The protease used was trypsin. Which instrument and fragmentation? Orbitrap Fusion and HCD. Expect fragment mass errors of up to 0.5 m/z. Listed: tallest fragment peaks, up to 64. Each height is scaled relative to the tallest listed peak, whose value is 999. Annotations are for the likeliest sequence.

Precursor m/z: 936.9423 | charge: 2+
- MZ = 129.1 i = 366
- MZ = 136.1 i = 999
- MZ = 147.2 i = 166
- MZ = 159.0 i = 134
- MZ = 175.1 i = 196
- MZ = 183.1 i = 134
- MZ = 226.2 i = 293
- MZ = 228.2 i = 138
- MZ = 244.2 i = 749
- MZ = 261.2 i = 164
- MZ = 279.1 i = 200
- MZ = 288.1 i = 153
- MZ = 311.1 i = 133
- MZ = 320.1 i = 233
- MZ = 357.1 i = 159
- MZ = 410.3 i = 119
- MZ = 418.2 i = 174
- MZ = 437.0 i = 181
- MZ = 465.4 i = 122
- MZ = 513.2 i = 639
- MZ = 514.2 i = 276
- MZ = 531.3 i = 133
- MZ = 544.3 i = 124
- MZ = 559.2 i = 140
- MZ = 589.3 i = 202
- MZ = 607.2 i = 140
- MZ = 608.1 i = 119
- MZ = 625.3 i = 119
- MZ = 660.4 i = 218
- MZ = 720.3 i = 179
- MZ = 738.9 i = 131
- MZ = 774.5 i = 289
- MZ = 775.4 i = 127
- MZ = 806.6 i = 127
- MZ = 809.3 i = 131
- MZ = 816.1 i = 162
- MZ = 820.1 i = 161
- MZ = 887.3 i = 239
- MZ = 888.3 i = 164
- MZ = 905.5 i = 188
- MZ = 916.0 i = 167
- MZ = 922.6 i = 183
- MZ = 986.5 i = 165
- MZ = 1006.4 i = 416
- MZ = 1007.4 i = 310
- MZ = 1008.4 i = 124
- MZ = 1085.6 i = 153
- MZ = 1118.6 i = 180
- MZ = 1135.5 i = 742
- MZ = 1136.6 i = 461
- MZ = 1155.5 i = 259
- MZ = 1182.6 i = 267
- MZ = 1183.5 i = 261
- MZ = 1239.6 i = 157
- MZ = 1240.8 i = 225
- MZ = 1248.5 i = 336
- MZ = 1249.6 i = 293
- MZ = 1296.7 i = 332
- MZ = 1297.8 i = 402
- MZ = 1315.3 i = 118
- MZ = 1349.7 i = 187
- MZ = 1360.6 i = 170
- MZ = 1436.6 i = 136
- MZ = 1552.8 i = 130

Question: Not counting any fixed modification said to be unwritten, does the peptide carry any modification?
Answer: Nope.

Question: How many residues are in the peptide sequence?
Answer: 16 amino acid residues.

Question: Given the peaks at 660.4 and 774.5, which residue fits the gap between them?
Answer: They sit 114.1 apart, and that matches asparagine (N) (residue mass 114.0).

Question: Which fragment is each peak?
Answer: y1 +R 175.1; y2 +I 288.1; y4 +PQ 513.2; y5 +F 660.4; y6 +N 774.5; y7 +M 905.5; y8 +T 1006.4; y9 +E 1135.5; y10 +I 1248.5; y11 +T 1349.7; y12 +S 1436.6; b2 +SA 159.0; b4 +YD 437.0; b6 +ST 625.3; b12 1360.6; y7-H2O 887.3; b6-H2O 607.2; b7-H2O 720.3; Imm-Y 136.1; y4 isotope 514.2; y6 isotope 775.4; y7-H2O isotope 888.3; y8 isotope 1007.4; y9 isotope 1136.6; y10 isotope 1249.6

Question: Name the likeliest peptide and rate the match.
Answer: SAYDSTIETMNFPQIR, 99%

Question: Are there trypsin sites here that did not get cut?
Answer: None present.

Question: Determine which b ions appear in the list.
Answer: b2, b4, b6 and b12.